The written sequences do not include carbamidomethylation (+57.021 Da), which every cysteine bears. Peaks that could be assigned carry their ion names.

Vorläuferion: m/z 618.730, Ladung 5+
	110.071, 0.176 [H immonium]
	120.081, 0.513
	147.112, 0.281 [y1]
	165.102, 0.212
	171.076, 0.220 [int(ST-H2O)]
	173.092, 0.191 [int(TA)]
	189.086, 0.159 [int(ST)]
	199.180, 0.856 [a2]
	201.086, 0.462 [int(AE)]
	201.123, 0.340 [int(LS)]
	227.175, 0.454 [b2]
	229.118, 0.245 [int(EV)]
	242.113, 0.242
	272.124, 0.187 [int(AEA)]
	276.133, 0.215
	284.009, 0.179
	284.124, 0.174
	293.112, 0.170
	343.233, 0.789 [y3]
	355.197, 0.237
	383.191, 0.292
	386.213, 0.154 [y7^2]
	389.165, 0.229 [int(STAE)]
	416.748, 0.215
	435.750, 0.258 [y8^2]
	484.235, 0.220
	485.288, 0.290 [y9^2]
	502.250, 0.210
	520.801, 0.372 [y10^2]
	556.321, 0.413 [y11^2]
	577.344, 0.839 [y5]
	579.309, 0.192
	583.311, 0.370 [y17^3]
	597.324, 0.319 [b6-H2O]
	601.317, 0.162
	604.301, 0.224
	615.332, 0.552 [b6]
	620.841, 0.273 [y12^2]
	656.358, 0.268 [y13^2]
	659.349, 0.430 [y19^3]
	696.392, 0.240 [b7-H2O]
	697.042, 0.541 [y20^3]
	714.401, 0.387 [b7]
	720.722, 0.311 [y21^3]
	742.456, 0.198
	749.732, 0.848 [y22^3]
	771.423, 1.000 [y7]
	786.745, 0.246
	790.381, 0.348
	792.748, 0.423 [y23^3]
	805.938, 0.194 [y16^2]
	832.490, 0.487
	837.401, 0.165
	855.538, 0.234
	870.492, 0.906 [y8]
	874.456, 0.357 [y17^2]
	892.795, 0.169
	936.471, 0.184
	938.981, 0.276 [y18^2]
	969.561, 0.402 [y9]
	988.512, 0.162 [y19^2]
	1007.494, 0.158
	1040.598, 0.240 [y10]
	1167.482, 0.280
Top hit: LLSTAEVESALVEHEAVAEAAVVGHPHPVK (0.99)
Mods: none | Theoretical neutral mass: 3088.6193 Da | Matched intensity: 72% | Cleavages seen: 20 of 29 | Protein match: Acetyl-coenzyme A synthetase, cytoplasmic (ACSS2, Q9NR19) | Protein positions: 578-607 | Taxon: Homo sapiens

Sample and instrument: Sample: Homo sapiens. For these spectra the fragmentation method was HCD.